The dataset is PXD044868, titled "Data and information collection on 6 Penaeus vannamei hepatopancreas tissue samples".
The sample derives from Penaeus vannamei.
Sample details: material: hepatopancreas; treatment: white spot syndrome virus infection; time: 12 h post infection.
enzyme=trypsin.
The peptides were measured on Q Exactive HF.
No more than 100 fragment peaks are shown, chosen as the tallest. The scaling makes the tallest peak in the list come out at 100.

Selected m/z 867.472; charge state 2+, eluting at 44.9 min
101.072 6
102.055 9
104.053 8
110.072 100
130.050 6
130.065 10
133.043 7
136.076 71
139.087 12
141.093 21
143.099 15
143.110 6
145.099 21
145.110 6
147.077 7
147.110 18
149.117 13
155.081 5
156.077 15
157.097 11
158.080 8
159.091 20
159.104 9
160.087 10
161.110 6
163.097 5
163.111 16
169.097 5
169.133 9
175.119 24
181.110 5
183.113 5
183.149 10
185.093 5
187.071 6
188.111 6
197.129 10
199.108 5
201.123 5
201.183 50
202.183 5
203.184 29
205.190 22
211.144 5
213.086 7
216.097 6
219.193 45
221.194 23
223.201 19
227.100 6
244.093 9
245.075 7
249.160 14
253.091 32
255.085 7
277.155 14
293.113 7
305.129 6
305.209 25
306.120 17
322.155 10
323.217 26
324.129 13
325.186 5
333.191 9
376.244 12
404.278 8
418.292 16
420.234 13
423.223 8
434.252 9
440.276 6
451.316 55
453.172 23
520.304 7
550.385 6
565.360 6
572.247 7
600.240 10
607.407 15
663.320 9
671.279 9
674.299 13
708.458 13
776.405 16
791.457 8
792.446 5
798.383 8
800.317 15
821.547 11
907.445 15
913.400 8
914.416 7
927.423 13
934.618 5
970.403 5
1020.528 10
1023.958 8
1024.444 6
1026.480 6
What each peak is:
- 451.32: y1 +K(+304.21)
- 550.39: y2 +V
- 607.41: y3 +G
- 708.46: y4 +T
- 821.55: y5 +L
- 934.62: y6 +I
- 253.09: b2 +HD
- 324.13: b3 +A
- 453.17: b4 +E
- 600.24: b5 +F
- 671.28: b6 +A
- 800.32: b7 +E
- 913.40: b8 +I
- 1026.48: b9 +L
- 306.12: b3-18
- 572.25: a5
- 102.06: immonium E
- 110.07: immonium H
Rank 1: HDAEFAEILTGVK(+304.21)
Match probability: 0.99
Molecular formula: C71[13C]7H124N19[15N]O24; Intensity explained: 26%; Bond coverage: 11 of 12; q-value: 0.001; Protein: Apoptosis inhibitor (C7M84_000538, A0A3R7MEY7); Precursor neutral mass: 1732.929 Da; Residues the ladder does not order: H1-D2